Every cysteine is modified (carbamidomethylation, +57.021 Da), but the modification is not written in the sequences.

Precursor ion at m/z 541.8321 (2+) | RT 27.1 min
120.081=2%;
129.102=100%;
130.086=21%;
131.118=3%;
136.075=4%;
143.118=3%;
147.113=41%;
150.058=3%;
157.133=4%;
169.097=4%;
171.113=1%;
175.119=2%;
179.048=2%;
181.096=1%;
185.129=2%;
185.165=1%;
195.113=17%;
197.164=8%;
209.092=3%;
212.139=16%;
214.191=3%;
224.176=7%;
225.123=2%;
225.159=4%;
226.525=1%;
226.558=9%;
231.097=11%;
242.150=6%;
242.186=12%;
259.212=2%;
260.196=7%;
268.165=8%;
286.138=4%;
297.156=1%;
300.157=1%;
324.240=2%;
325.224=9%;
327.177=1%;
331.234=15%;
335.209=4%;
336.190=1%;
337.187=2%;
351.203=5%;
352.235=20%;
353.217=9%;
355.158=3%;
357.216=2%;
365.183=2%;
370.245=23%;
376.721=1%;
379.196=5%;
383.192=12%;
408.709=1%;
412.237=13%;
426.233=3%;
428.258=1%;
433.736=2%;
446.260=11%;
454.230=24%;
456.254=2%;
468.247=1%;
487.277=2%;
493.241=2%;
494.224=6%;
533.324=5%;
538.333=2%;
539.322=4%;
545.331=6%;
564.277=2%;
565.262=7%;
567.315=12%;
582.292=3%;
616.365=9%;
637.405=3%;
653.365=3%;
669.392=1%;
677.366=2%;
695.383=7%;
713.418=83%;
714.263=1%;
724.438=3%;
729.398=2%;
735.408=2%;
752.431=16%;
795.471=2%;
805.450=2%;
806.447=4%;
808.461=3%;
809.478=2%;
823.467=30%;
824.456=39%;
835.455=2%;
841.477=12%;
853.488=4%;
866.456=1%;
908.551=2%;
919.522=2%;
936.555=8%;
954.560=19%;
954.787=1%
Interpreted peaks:
147.113: y1 +K
260.196: y2 +I
331.234: y3 +A
446.260: y4 +D
545.331: y5 +V
616.365: y6 +A
713.418: y7 +P
357.216: y7^2+
841.477: y8 +Q
954.560: y9 +L
242.186: b2 +KL
370.245: b3 +Q
538.333: b5 +PA
637.405: b6 +V
752.431: b7 +D
376.721: b7^2+
823.467: b8 +A
412.237: b8^2+
936.555: b9 +I
129.102: y1-H2O
130.086: y1-NH3
824.456: y8-NH3
224.176: b2-H2O
225.159: b2-NH3
352.235: b3-H2O
353.217: b3-NH3
735.408: b7-NH3
805.450: b8-H2O
806.447: b8-NH3
919.522: b9-NH3
214.191: a2
724.438: a7
795.471: a8
908.551: a9
533.324: parent-NH3^2+
143.118: int. AV-CO
157.133: int. AI-CO
169.097: int. PA
171.113: int. AV
185.129: int. AI
242.150: int. LQ
268.165: int. PAV
286.138: int. AVD
297.156: int. QPA
300.157: int. DAI
383.192: int. PAVD
454.230: int. PAVDA
567.315: int. PAVDAI
ID: KLQPAVDAIK (99%)
Modified residues: none | Molecular formula: C49H87N13O14 | Error: +0.1 ppm | Order not shown by the fragments: none

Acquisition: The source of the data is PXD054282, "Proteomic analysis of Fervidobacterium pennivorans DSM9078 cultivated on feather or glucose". Sampled organism(s): Fervidobacterium pennivorans DSM 9078. Sample conditions: strain: DSM 9078; genome: CP003260. Peptides were produced with trypsin as the protease. Mass spectrometer used: Orbitrap Exploris 480.